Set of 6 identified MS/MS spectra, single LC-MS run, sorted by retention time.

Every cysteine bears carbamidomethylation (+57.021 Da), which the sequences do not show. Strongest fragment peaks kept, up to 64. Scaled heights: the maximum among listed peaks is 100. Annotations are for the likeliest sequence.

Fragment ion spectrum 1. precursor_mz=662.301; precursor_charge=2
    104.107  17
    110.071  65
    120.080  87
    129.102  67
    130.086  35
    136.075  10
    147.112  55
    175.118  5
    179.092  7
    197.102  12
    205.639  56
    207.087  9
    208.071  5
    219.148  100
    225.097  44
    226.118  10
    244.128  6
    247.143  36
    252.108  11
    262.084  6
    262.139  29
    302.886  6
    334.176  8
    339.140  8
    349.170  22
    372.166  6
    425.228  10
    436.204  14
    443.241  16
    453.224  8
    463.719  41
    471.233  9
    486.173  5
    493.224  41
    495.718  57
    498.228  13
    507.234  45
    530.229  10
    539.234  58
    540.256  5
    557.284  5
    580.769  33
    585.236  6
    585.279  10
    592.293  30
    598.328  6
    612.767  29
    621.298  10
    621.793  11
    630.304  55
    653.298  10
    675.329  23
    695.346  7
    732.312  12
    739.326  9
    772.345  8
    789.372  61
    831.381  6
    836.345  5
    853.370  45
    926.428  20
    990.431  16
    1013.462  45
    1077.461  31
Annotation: H immonium = 110.07 | F immonium = 120.08 | y(1)-H2O = 129.10 | y(1)-NH3 = 130.09 | y(1) = 147.11 | SH-CO internal = 197.10 | SH-H2O internal = 207.09 | a(2) = 219.15 | SH internal = 225.10 | y(2)-H2O = 244.13 | b(2) = 247.14 | HN internal = 252.11 | NM[Oxidation] internal = 262.08 | y(2) = 262.14 | b(3) = 334.18 | SHN internal = 339.14 | y(3) = 349.17 | FSH internal = 372.17 | y(4) = 436.20 | a(4) = 443.24 | b(4)-H2O = 453.22 | y(9)-CH4SO^2 = 463.72 | b(4) = 471.23 | SHNM[Oxidation] internal = 486.17 | y(5) = 493.22 | y(9)^2 = 495.72 | y(10)-CH4SO^2 = 507.23 | y(10)-H2O^2 = 530.23 | y(10)^2 = 539.23 | a(5) = 557.28 | y(11)-CH4SO^2 = 580.77 | b(5) = 585.28 | y(6) = 592.29 | y(11)^2 = 612.77 | prec-CH4SO^2 = 630.30 | prec-H2O^2 = 653.30 | y(7)-CH4SO = 675.33 | b(6) = 732.31 | y(7) = 739.33 | y(8)-CH4SO = 789.37 | b(7) = 831.38 | y(8)-NH3 = 836.35 | y(8) = 853.37 | y(9)-CH4SO = 926.43 | y(9) = 990.43 | y(10)-CH4SO = 1013.46 | y(10) = 1077.46
Rank 1: VFSHNM[Oxidation]VGSSDK - 99%
Molecular formula: C55H86N16O20S; Monoisotopic mass: 1322.5925 Da; Intensity explained: 88%; Backbone bonds with an ion: 11 of 11; Protein: Myosin-binding protein C, cardiac-type (Mybpc3, O70468); Residues: 1135-1146; Taxon: Mus musculus

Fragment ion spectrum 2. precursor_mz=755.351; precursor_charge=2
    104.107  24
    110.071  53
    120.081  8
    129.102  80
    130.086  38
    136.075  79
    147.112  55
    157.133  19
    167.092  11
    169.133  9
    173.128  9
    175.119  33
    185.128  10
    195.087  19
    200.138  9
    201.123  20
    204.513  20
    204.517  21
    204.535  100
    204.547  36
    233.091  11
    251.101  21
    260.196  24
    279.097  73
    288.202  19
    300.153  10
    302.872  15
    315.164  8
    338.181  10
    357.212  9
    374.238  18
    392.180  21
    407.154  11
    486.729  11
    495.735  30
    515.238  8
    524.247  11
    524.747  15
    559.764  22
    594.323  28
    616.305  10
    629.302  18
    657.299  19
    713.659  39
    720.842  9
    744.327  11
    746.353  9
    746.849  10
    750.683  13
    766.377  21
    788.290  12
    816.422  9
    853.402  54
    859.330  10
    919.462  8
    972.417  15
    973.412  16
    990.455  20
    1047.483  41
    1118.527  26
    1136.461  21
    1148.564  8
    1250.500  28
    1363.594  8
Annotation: H immonium = 110.07 | y(1)-H2O = 129.10 | y(1)-NH3 = 130.09 | Y immonium = 136.08 | y(1) = 147.11 | IA-CO internal = 157.13 | GH-CO internal = 167.09 | IA internal = 185.13 | GH internal = 195.09 | a(2) = 251.10 | y(2) = 260.20 | b(2) = 279.10 | DIA internal = 300.15 | y(3)-NH3 = 357.21 | y(3) = 374.24 | b(3) = 392.18 | y(9)-H2O^2 = 486.73 | y(9)^2 = 495.74 | y(10)-H2O^2 = 515.24 | y(10)^2 = 524.25 | y(11)^2 = 559.76 | y(5) = 594.32 | y(12)^2 = 616.31 | a(6) = 629.30 | b(6) = 657.30 | b(7) = 744.33 | y(7) = 766.38 | y(8) = 853.40 | y(9) = 990.46 | y(10) = 1047.48 | y(11) = 1118.53 | b(11) = 1136.46 | b(12) = 1250.50 | b(13) = 1363.59
Rank 1: YDIAGHSGDGYNIK - 99%
Molecular formula: C66H96N18O23; Monoisotopic mass: 1508.6896 Da; Intensity explained: 63%; Backbone bonds with an ion: 10 of 13; Protein: von Willebrand factor A domain-containing protein 8 (Vwa8, Q8CC88); Residues: 1758-1771; Taxon: Mus musculus

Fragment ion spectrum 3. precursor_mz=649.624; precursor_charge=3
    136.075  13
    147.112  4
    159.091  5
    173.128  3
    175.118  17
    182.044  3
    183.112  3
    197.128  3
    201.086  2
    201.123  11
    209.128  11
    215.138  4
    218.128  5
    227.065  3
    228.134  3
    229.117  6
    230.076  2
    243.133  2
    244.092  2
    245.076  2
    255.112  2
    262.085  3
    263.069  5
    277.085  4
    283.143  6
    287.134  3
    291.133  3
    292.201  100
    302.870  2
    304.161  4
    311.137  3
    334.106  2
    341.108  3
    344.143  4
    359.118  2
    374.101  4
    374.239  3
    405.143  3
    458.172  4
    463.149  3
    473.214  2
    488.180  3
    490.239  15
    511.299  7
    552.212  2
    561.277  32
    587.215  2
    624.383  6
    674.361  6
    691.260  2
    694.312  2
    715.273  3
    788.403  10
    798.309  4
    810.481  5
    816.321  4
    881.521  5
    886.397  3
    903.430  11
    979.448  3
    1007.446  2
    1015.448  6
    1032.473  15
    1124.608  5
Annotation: Y immonium = 136.08 | W immonium = 159.09 | y(1) = 175.12 | a(2) = 283.14 | y(2)-NH3 = 287.13 | y(2) = 304.16 | b(2) = 311.14 | EDN-H2O internal = 341.11 | VED internal = 344.14 | EDN internal = 359.12 | M[Oxidation]EQ internal = 405.14 | b(3) = 458.17 | y(3)-NH3 = 473.21 | y(3) = 490.24 | FM[Oxidation]EQ internal = 552.21 | y(4) = 561.28 | b(4) = 587.22 | y(5) = 674.36 | b(5) = 715.27 | y(6) = 788.40 | b(6)-H2O = 798.31 | b(6) = 816.32 | y(7)-NH3 = 886.40 | y(7) = 903.43 | y(8)-NH3 = 1015.45 | y(8) = 1032.47
Rank 1: YFM[Oxidation]EQTVEDNLAWER - 99%
Molecular formula: C86H123N21O29S; Monoisotopic mass: 1945.8516 Da; Intensity explained: 43%; Backbone bonds with an ion: 13 of 14; Protein: Myomesin 2 (Myom2, Q14BI5); Residues: 129-143; Taxon: Mus musculus

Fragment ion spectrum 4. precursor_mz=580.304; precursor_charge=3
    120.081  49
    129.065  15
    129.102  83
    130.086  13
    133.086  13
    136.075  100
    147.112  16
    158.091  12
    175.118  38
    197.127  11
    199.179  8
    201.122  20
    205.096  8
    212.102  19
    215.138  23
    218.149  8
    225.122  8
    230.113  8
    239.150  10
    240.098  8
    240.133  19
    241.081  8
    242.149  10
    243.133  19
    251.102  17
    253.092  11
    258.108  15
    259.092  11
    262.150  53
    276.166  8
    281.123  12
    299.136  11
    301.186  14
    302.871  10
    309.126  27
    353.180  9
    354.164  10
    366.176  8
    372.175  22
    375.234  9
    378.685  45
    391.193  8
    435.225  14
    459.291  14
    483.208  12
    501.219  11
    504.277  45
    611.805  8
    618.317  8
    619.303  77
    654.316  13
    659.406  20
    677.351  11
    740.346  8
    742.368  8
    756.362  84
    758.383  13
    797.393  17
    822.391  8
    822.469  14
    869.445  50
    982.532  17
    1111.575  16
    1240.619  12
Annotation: b(2)-H2O^2 = 120.08 | y(1)-NH3 = 158.09 | y(1) = 175.12 | EL-CO internal = 215.14 | EL-H2O internal = 225.12 | QE-CO internal = 230.11 | b(2)-H2O = 239.15 | QE-H2O internal = 240.10 | b(2)-NH3 = 240.13 | EE-H2O internal = 241.08 | EL internal = 243.13 | HD internal = 253.09 | QE internal = 258.11 | EE internal = 259.09 | y(2) = 262.15 | ELE-H2O internal = 354.16 | LHD internal = 366.18 | ELE internal = 372.18 | y(6)^2 = 378.69 | y(3) = 391.19 | y(7)^2 = 435.23 | ELEE internal = 501.22 | y(4) = 504.28 | y(10)-H2O^2 = 611.81 | b(10)^2 = 618.32 | y(5) = 619.30 | y(11)^2 = 677.35 | b(6)-NH3 = 740.35 | y(6) = 756.36 | y(13)-NH3^2 = 797.39 | y(7) = 869.45 | y(8) = 982.53 | y(9) = 1111.58 | y(10) = 1240.62
Rank 1: KQELEEILHDLESR - 99%
Molecular formula: C74H123N21O27; Monoisotopic mass: 1737.8897 Da; Intensity explained: 58%; Backbone bonds with an ion: 11 of 13; Protein: Myosin-10 (Myh10, Q61879); Residues: 917-930; Taxon: Mus musculus

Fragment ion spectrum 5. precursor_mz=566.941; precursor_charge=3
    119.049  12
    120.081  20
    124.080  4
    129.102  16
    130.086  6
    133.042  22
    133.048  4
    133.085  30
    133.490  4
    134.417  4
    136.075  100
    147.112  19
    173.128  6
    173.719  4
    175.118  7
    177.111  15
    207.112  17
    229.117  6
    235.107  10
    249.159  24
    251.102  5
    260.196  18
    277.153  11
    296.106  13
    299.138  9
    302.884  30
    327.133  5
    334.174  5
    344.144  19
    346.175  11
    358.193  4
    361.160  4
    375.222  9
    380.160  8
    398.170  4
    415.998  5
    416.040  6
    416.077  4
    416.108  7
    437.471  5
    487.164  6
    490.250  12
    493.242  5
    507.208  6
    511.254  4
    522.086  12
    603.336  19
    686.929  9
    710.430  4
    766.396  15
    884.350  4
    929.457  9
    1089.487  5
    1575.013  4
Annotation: F immonium = 120.08 | y(1)-H2O = 129.10 | y(1)-NH3 = 130.09 | C(cam) immonium = 133.04 | Y immonium = 136.08 | y(1) = 147.11 | SF-CO internal = 207.11 | LD internal = 229.12 | SF internal = 235.11 | a(2) = 249.16 | YS internal = 251.10 | y(2) = 260.20 | b(2) = 277.15 | YY-CO internal = 299.14 | YY internal = 327.13 | SFV internal = 334.17 | LDD internal = 344.14 | b(3)-H2O = 346.18 | y(3)-NH3 = 358.19 | y(3) = 375.22 | YSF-H2O internal = 380.16 | YSF internal = 398.17 | CYY internal = 487.16 | y(4) = 490.25 | b(4)-H2O = 493.24 | YLDD internal = 507.21 | b(4) = 511.25 | y(5) = 603.34 | y(6) = 766.40 | y(7) = 929.46 | y(8) = 1089.49
Rank 1: LYSFVCYYLDDLK - 99%
Molecular formula: C81H115N15O23S; Monoisotopic mass: 1697.8011 Da; Intensity explained: 69%; Backbone bonds with an ion: 10 of 12; Protein: Myomesin-1 (Myom1, Q62234); Residues: 1459-1471; Taxon: Mus musculus

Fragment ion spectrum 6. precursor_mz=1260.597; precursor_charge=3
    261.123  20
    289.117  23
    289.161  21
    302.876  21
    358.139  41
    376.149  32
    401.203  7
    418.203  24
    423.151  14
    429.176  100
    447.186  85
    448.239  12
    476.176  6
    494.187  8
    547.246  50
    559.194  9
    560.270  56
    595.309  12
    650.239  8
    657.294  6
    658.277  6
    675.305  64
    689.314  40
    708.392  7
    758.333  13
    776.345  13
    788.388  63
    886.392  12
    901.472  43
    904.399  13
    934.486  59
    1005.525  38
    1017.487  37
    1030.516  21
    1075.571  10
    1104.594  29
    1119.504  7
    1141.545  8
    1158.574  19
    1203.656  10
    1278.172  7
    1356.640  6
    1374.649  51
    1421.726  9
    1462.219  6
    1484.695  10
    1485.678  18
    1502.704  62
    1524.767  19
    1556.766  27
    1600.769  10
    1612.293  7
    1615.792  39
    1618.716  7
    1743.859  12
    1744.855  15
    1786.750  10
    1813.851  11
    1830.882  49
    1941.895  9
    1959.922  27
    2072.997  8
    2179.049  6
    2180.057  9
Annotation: b(4) = 423.15 | y(4) = 448.24 | b(5)-H2O = 476.18 | b(5) = 494.19 | y(5) = 595.31 | b(7)-H2O = 650.24 | y(6) = 708.39 | y(8) = 934.49 | y(9) = 1005.53 | y(19)^2 = 1075.57 | y(10) = 1104.59 | y(11) = 1203.66 | y(13) = 1421.73 | y(26)-CH4SO^2 = 1524.77 | y(26)^2 = 1556.77 | b(15) = 1786.75
Rank 1: DSYGASSPWCDYQLRPNFTIAM[Oxidation]VVAPELFTAEK - 90%
Molecular formula: C170H251N41O53S2; Monoisotopic mass: 3778.7647 Da; Intensity explained: 19%; Backbone bonds with an ion: 13 of 32; Protein: Glycogen debranching enzyme (Agl, F8VPN4); Residues: 1364-1396; Taxon: Mus musculus

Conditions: Source species: Mus musculus. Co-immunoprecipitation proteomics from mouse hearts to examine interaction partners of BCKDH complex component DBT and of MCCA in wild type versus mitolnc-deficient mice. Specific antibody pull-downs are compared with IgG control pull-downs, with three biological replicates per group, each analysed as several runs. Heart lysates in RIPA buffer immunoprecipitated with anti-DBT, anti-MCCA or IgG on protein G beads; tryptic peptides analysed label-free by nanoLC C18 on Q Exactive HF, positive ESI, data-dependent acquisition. The sample: genotype: wild type; treatment: anti-MCCA antibody pull-down. Digest: trypsin. Fragmentation = HCD.